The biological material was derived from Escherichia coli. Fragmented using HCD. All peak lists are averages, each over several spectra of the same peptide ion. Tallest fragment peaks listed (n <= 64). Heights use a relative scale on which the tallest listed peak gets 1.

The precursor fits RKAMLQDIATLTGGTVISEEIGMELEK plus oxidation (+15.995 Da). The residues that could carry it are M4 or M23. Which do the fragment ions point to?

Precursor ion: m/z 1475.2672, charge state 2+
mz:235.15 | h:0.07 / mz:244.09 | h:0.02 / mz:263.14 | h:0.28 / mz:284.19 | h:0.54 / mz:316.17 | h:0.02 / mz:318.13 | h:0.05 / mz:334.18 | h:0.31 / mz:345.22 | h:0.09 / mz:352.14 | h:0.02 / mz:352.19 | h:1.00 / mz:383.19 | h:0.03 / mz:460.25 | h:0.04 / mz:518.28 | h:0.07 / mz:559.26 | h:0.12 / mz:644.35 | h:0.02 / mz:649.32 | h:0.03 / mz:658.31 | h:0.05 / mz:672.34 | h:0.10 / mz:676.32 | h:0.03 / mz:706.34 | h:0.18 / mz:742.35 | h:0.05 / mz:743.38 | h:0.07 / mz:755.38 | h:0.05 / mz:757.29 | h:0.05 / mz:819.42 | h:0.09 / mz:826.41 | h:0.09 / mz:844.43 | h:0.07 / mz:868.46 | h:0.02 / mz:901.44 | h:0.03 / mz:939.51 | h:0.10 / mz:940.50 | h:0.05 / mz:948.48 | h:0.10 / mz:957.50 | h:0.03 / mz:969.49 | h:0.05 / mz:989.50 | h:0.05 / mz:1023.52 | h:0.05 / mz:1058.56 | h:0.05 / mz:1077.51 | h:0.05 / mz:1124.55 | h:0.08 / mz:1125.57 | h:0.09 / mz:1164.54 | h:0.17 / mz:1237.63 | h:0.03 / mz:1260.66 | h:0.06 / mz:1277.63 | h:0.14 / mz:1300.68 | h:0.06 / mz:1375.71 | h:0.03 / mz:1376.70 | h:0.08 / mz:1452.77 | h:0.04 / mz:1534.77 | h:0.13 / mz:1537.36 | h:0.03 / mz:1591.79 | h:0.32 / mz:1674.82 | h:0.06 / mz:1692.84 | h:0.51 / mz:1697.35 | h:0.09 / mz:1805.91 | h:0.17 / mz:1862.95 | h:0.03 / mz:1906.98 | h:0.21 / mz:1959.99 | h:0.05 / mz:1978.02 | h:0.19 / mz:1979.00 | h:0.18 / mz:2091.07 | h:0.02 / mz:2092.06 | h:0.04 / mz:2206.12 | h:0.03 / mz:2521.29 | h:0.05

So it is M4: RKAM(+15.99)LQDIATLTGGTVISEEIGMELEK. The site that agrees with y15+ at 1591.79, y16+ at 1692.84 and y18+ at 1906.98 is M4 and not M23.

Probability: 99%
Labelled peaks: 1692.84 -> y16+; 1591.79 -> y15+; 1906.98 -> y18+; 1978.02 -> y19+; 706.34 -> y6+; 1979.00 -> y19+ iso1; 1805.91 -> y17+; 1164.54 -> y10+; 1277.63 -> y11+; 1534.77 -> y14+; 948.48 -> y8+; 819.42 -> y7+; 1376.70 -> y12+; 518.28 -> y4+; 1674.82 -> y16-H2O+; 989.50 -> y19++; 1959.99 -> y19-H2O+; 1077.51 -> y9+; 2092.06 -> y20+ iso1; 649.32 -> y5+; 2206.12 -> y21+; 2091.07 -> y20+